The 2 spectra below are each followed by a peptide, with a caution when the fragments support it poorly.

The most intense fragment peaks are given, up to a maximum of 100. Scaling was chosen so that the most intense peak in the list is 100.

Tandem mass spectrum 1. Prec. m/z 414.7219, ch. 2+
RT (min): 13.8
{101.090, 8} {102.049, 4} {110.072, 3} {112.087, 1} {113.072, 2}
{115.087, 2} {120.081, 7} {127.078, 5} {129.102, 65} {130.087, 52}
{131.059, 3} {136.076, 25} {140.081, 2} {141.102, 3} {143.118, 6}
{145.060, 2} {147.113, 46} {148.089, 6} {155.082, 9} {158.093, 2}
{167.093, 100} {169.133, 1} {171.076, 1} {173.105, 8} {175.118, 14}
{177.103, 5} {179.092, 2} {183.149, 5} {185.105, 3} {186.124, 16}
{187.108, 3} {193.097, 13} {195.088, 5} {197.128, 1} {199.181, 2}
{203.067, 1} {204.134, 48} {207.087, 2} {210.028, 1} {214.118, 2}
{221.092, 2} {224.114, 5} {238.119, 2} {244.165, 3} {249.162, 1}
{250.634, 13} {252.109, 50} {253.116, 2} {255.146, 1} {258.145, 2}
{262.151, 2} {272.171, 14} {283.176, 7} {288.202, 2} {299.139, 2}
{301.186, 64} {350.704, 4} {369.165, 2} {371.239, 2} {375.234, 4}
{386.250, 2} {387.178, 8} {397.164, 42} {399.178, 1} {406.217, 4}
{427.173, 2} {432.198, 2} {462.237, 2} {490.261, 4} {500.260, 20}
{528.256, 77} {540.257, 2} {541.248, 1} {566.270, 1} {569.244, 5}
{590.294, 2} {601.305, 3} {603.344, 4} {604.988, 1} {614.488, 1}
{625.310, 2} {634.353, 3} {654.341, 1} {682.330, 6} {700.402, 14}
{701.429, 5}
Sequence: H[+57.0215]GYIPGK
Confidence in the match: 0.45
Alternative assignments: [+57.0215]-HGYIPGK, 0.40
Same sequence; the site is what is uncertain.
Ion assignments (first sequence): 167.093 a1 | 528.256 b4 | 129.102 y1-H2O | 301.186 y3 | 130.087 y1-NH3 | 252.109 b2 | 204.134 y2 | 147.113 y1 | 397.164 b3-H2O | 136.076 immonium Y | 500.260 a4 | 186.124 y2-H2O | 193.097 internal-GY-CO | 155.082 internal-PG | 387.178 a3 | 283.176 y3-H2O | 682.330 b6 | 224.114 a2 | 110.072 immonium H | 634.353 y6 | 187.108 y2-NH3 | 625.310 b5 | 221.092 internal-GY

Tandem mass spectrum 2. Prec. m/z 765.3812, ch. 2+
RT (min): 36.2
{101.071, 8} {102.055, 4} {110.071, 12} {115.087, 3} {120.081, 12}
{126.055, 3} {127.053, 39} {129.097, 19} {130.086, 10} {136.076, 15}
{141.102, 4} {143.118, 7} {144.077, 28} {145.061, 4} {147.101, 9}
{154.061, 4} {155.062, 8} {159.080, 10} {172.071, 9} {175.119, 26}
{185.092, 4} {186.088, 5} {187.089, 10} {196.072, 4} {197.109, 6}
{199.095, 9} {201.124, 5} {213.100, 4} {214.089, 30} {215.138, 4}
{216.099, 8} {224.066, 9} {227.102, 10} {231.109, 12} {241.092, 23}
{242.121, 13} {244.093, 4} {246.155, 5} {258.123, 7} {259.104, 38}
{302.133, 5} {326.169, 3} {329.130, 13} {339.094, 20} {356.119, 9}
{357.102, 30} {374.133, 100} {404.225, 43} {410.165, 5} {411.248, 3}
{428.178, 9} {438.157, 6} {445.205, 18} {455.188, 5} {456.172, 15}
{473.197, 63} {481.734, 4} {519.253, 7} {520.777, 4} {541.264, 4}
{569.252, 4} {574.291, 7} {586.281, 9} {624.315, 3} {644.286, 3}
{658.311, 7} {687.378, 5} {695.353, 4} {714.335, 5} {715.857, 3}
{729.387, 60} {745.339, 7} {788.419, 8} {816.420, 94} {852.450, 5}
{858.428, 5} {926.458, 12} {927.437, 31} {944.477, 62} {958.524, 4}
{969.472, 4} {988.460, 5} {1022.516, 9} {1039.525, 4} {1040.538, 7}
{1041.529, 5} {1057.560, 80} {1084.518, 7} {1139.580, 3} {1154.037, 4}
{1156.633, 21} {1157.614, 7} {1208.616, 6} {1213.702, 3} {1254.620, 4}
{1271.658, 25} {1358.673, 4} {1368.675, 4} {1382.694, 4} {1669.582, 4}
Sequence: [+57.0215]-NSDVLQSPLDSAAR
Confidence in the match: 0.50
Ion assignments: 374.133 b3 | 816.420 y8 | 1057.560 y10 | 473.197 b4 | 944.477 y9 | 729.387 y7 | 404.225 y4 | 259.104 b2 | 357.102 b3-NH3 | 144.077 a1 | 175.119 y1 | 1271.658 y12 | 241.092 b2-H2O | 1156.633 y11 | 445.205 a4 | 456.172 b4-NH3 | 231.109 a2 | 172.071 b1 | 356.119 b3-H2O | 586.281 b5 | 216.099 internal-QS | 101.071 immonium Q | 519.253 y5 | 1040.538 y10-NH3 | 302.133 internal-SDV | 455.188 b4-H2O | 714.335 b6 | 246.155 y2 | 569.252 b5-NH3 | 520.777 y10-NH3++ | 1254.620 y12-NH3 | 185.092 internal-SP | 326.169 internal-PLD

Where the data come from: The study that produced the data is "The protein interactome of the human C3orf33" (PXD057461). Biological source: Homo sapiens. Cleavage enzyme: trypsin. Note that the instrument was Q Exactive.